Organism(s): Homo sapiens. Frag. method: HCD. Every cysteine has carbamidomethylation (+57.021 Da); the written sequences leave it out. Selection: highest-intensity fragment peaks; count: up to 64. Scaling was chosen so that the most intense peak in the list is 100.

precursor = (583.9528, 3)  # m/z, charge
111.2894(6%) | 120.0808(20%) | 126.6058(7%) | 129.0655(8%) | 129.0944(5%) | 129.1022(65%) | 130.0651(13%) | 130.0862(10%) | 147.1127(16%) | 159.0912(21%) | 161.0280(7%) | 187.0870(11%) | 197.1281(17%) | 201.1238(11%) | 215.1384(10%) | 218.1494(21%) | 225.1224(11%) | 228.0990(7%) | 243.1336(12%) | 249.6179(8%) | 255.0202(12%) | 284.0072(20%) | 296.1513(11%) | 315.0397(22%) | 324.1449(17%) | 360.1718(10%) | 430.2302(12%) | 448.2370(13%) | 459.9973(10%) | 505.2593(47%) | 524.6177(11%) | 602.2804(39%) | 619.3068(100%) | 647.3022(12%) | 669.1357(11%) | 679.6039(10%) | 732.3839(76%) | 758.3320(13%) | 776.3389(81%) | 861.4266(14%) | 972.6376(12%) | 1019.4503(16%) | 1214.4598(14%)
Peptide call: KMSGGWELELNGTEAK
Reliability: 99%
Elemental formula: C75H120N20O26S | Precursor error: -2.1 ppm | Explained intensity: 67% | Bonds covered: 9 of 15 | Taxon: Homo sapiens | Order not fixed by the main ion series: K1-W6, T13-E14
Fragment annotation:
111.2894(6%) "unknown" | 120.0808(20%) "unknown" | 126.6058(7%) "unknown" | 129.0655(8%) "unknown" | 129.0944(5%) "unknown" | 129.1022(65%) "y1-H2O" | 130.0651(13%) "unknown" | 130.0862(10%) "y1-NH3" | 147.1127(16%) "y1" | 159.0912(21%) "imm W" | 161.0280(7%) "unknown" | 187.0870(11%) "unknown" | 197.1281(17%) "unknown" | 201.1238(11%) "y2-NH3" | 215.1384(10%) "EL-CO internal" | 218.1494(21%) "y2" | 225.1224(11%) "EL-H2O internal" | 228.0990(7%) "unknown" | 243.1336(12%) "EL internal" | 249.6179(8%) "unknown" | 255.0202(12%) "unknown" | 284.0072(20%) "unknown" | 296.1513(11%) "unknown" | 315.0397(22%) "unknown" | 324.1449(17%) "unknown" | 360.1718(10%) "unknown" | 430.2302(12%) "y4-H2O" | 448.2370(13%) "y4" | 459.9973(10%) "unknown" | 505.2593(47%) "y5" | 524.6177(11%) "unknown" | 602.2804(39%) "y6-NH3" | 619.3068(100%) "y6" | 647.3022(12%) "b6" | 669.1357(11%) "unknown" | 679.6039(10%) "unknown" | 732.3839(76%) "y7" | 758.3320(13%) "b7-H2O" | 776.3389(81%) "b7" | 861.4266(14%) "y8" | 972.6376(12%) "unknown" | 1019.4503(16%) "unknown" | 1214.4598(14%) "unknown"